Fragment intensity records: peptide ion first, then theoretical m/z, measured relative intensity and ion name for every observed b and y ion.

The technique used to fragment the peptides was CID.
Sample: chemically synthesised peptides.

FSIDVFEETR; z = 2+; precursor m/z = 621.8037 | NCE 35
235.108,9 b2;
276.167,8 y2;
348.192,1 b3;
405.209,11 y3;
463.219,16 b4;
504.753,15 y8^2;
534.252,33 y4;
548.269,1 y9^2;
562.287,21 b5;
681.320,100 y5;
709.356,4 b6;
780.389,27 y6;
838.398,3 b7;
895.416,51 y7;
967.441,3 b8;
1008.500,29 y8;
1095.532,5 y9

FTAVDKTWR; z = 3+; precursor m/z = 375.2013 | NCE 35
231.627,3 y3^2;
249.123,13 b2;
295.674,1 y4^2;
353.188,3 y5^2;
402.722,8 y6^2;
438.240,100 y7^2;
462.246,2 y3;
488.764,33 y8^2

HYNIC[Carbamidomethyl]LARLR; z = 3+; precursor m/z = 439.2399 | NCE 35
175.119,2 y1;
301.130,10 b2;
394.732,1 y6^2;
415.172,2 b3;
451.274,4 y7^2;
508.295,51 y8^2;
514.758,2 b8^2;
515.341,1 y4;
528.257,2 b4;
571.300,3 b9^2;
589.827,100 y9^2;
688.287,1 b5

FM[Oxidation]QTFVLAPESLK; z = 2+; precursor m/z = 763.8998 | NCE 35
295.111,8 b2;
347.229,4 y3;
423.170,9 b3;
476.271,1 y4;
502.295,1 y9^2;
524.217,8 b4;
573.324,100 y5;
616.848,3 y11^2;
644.361,84 y6;
671.286,19 b5;
690.366,6 y12^2;
757.445,41 y7;
770.354,3 b6;
856.514,52 y8;
883.438,30 b7;
954.475,41 b8;
1003.582,27 y9;
1051.528,1 b9;
1104.630,20 y10;
1180.571,2 b10;
1232.688,37 y11;
1267.603,2 b11;
1380.687,3 b12

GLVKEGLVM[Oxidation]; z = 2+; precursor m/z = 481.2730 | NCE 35
166.053,37 y1;
171.113,12 b2;
265.122,32 y2;
270.181,15 b3;
378.206,6 y3;
396.220,41 y7^2;
398.276,7 b4;
398.750,3 b8^2;
435.227,10 y4;
452.762,6 y8^2;
527.319,12 b5;
564.270,17 y5;
584.340,6 b6;
692.365,58 y6;
697.424,37 b7;
791.433,54 y7;
796.493,100 b8

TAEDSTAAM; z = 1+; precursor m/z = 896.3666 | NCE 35
302.135,1 b3;
393.180,1 y4;
417.162,11 b4;
480.212,4 y5;
504.194,9 b5;
595.239,5 y6;
605.241,12 b6;
676.278,63 b7;
724.282,7 y7;
747.316,100 b8

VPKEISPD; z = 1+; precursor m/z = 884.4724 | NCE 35
325.223,3 b3;
454.266,8 b4;
567.350,33 b5;
654.382,100 b6;
688.351,26 y6;
751.435,5 b7;
785.404,7 y7

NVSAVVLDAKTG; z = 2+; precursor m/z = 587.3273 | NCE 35
177.087,12 y2;
214.119,14 b2;
301.151,2 b3;
302.669,2 y6^2;
305.182,9 y3;
372.188,4 b4;
376.219,6 y4;
471.256,21 b5;
480.772,1 y10^2;
491.246,20 y5;
499.287,38 b10^2;
530.306,3 y11^2;
549.811,97 b11^2;
570.325,25 b6;
604.330,20 y6;
683.409,17 b7;
703.398,21 y7;
798.436,8 b8;
802.467,9 y8;
869.473,25 b9;
873.504,6 y9;
960.536,39 y10;
997.568,100 b10